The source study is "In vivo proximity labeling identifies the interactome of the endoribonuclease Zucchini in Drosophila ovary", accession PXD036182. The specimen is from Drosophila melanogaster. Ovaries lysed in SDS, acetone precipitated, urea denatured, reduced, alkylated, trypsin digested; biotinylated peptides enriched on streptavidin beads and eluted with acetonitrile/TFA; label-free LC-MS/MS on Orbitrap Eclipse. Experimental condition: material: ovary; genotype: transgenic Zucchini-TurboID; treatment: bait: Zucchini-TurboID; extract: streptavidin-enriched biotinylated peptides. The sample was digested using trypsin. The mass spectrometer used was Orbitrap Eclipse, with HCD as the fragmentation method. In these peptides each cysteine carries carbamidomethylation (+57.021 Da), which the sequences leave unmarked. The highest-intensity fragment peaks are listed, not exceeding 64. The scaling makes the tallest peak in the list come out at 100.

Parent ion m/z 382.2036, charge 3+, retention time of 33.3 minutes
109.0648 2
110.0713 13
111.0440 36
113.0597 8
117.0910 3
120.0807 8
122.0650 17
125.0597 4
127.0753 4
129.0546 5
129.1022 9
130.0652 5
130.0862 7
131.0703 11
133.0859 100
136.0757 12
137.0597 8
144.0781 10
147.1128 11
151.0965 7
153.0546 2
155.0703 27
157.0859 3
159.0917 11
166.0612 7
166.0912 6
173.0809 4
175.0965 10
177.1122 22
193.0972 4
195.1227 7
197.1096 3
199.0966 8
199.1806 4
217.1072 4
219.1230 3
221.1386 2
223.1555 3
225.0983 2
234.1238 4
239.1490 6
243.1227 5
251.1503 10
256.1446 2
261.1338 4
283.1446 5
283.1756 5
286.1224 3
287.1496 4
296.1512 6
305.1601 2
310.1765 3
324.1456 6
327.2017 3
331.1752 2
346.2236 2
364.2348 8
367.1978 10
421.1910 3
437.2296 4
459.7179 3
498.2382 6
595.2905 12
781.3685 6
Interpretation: LIHWPMGYK [99%]
PTMs: none
Formula: C56H81N13O11S
Monoisotopic mass: 1143.5899 Da
Mass error: -0.8 ppm
Explained intensity: 22%
Backbone bonds with an ion: 7 of 8
Species: Drosophila melanogaster
Measured neutral mass: 1143.589 Da
Order not fixed by the main ion series: none
Matched peaks: H immonium (110.0713), Y immonium (136.0757), y5 (595.2905), y1 (147.1128), W immonium (159.0917), y3 (367.1978), y1-H2O (129.1022), b3 (364.2348), y1-NH3 (130.0862), y4 (498.2382), y6 (781.3685), a2 (199.1806), y7++ (459.7179), y2 (310.1765), b3-H2O (346.2236)